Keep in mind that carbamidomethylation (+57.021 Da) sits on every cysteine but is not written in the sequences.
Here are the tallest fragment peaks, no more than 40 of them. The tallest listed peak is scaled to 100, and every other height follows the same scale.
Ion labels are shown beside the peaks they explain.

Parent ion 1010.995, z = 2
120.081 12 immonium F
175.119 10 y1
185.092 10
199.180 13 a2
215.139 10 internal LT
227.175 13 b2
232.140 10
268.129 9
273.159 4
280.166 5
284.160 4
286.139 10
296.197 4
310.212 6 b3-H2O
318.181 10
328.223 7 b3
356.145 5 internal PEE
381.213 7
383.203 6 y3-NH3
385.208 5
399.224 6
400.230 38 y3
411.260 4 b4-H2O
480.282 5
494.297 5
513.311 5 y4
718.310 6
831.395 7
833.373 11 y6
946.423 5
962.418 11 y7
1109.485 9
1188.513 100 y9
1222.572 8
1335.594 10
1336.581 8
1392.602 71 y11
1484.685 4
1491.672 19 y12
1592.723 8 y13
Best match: ILTTTVGFPEECCIPQR
Posterior probability: 0.99
Modifications: only the fixed ones; Explained intensity: 70%; Backbone bonds with an ion: 11 of 16; Stretches of unproven order: G7-F8, P9-E10, P15-Q16

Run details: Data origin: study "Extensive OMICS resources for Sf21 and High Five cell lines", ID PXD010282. Species in the dataset: Spodoptera frugiperda and Trichoplusia ni. Conditions of this sample: strain: Sf21; material: cells; extract: tryptic peptides, high pH reversed-phase prefractionated; method: MaxQuant Andromeda peak list, HCD FTMS. Cleavage enzyme: trypsin. Fragment m/z values are singly charged equivalents where a charge could be assigned, and as recorded otherwise.